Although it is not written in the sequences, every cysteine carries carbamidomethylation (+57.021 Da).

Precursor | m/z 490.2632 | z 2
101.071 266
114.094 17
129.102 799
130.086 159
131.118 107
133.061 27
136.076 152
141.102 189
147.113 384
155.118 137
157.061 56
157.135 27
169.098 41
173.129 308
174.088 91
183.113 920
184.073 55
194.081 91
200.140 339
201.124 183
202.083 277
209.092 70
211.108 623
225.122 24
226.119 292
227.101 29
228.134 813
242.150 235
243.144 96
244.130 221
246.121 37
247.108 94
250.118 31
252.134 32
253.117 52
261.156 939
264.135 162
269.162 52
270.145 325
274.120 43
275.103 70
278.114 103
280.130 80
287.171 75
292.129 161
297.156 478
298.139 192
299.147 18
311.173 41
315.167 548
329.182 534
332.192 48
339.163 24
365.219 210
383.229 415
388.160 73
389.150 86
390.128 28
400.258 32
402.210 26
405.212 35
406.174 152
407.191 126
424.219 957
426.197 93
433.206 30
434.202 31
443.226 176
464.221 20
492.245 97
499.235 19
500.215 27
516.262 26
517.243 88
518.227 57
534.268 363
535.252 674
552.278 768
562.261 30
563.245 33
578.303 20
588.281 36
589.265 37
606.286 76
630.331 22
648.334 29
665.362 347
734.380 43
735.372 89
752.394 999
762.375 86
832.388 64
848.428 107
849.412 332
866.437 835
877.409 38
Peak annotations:
mz,ion
101.07,Q immonium
129.10,y1-H2O
130.09,y1-NH3
136.08,Y immonium
147.11,y1
173.13,int(SI-CO)
174.09,int(NS-CO)
183.11,int(SI-H2O)
184.07,int(NS-H2O)
200.14,a2
201.12,int(SI)
202.08,int(NS)
211.11,b2-NH3
228.13,b2
242.15,int(IQ)
243.14,y2-H2O
244.13,y2-NH3
250.12,int(YN-CO)
261.16,y2
264.14,int(QY-CO)
278.11,int(YN)
287.17,a3
292.13,int(QY)
297.16,b3-H2O
298.14,b3-NH3
311.17,int(SIQ-H2O)
315.17,b3
329.18,int(SIQ)
405.21,int(IQY)
406.17,int(QYN)
407.19,y3-NH3
424.22,y3
443.23,int(NSIQ)
492.25,int(SIQY)
534.27,y4-H2O
535.25,y4-NH3
552.28,y4
648.33,y5-NH3
665.36,y5
734.38,y6-H2O
735.37,y6-NH3
752.39,y6
848.43,y7-H2O
849.41,y7-NH3
866.44,y7
ID: LNSIQYNK
Assignment confidence: 0.99
Calculated monoisotopic mass: 978.5134 Da
Mass error: -1.6 ppm
Bond coverage: 7 of 7
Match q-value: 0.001
Taxon: Plasmodium falciparum
Cleavage: one end was not made by the enzyme
Order not shown by the fragments: none

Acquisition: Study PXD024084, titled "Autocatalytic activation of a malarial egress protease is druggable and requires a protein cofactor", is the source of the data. The sample was sourced from Plasmodium falciparum 3D7. Experimental condition: material: schizonts (in human erythrocytes); extract: anti-HA immunoprecipitate, SDS-PAGE gel band; fraction: gel band I. Protease for the digest: trypsin. Setup: Orbitrap Fusion Lumos, HCD.